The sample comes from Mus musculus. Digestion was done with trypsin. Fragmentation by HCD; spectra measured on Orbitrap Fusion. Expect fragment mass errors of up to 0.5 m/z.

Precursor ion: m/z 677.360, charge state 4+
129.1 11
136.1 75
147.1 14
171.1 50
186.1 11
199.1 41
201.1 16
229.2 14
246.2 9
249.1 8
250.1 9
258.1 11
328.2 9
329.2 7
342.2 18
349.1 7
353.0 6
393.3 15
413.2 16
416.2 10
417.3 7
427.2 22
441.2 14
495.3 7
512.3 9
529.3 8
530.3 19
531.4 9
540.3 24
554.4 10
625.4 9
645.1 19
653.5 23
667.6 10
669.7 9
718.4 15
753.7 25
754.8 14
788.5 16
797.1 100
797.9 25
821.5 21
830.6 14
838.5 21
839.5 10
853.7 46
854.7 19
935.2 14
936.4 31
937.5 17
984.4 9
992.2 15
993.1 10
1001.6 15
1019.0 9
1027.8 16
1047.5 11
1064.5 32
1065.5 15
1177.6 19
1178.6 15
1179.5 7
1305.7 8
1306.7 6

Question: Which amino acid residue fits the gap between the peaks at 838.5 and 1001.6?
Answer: The spacing comes out at 163.1. That corresponds to tyrosine (Y), residue mass 163.1.

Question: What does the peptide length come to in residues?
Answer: The peptide is 23 residues long.

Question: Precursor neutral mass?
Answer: 2705.411 Da = 4 × (m/z − 1.00728).

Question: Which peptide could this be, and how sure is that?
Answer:
* VVLDILANYLSAEQLQDYQHFVK (confidence 99%)

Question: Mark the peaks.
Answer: 129.1 y1-H2O; 136.1 imm Y; 147.1 y1; 171.1 a2; 199.1 b2; 229.2 y2-NH3; 246.2 y2; 393.3 y3; 427.2 b4; 512.3 y4-H2O or a5; 530.3 y4; 540.3 b5; 625.4 a6; 653.5 b6 or y10 2+; 753.7 y12 2+; 797.1 y13 2+; 821.5 y6; 838.5 b8; 839.5 b8 13C; 853.7 y14 2+; 935.2 y15 2+; 936.4 y7; 937.5 y7 13C; 992.2 y16 2+; 1001.6 b9; 1027.8 y17 2+; 1047.5 y8-NH3; 1064.5 y8; 1065.5 y8 13C; 1177.6 y9; 1178.6 y9 13C; 1305.7 y10; 1306.7 y10 13C